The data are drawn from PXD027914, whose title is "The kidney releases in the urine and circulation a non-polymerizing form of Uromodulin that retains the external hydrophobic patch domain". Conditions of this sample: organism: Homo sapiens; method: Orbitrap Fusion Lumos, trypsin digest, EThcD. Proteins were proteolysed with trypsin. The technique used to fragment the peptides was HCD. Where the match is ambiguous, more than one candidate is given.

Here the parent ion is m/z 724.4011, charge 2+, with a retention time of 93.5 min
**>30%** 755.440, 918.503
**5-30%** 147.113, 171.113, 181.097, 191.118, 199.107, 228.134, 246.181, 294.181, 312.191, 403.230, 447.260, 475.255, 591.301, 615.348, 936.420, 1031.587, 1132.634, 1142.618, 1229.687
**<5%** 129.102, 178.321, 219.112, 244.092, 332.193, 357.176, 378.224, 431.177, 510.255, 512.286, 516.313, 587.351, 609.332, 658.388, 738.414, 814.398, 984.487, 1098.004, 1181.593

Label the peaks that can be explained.
- 147.113: y1
- 332.193: y3
- 403.230: y4
- 516.313: y5
- 587.351: y6
- 658.388: y7
- 755.440: y8
- 378.224: y8 2+
- 918.503: y9
- 1031.587: y10
- 1132.634: y11
- 1229.687: y12
- 615.348: y12 2+
- 219.112: b2
- 129.102: y1-H2O
- 738.414: y8-NH3
- 512.286: b5-H2O
- 191.118: a2
- 171.113: PT-CO internal
- 181.097: PT-H2O internal
- 199.107: PT internal
- 294.181: PTL-H2O internal
- 312.191: PTL internal
- 475.255: PTLY internal

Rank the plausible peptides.
FAPTLYPAALANAK
Confidence: firm
Runners-up: none close

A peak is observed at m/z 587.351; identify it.
It is y6 at m/z 587.351: the last 6 residues (ALANAK), charge 1+.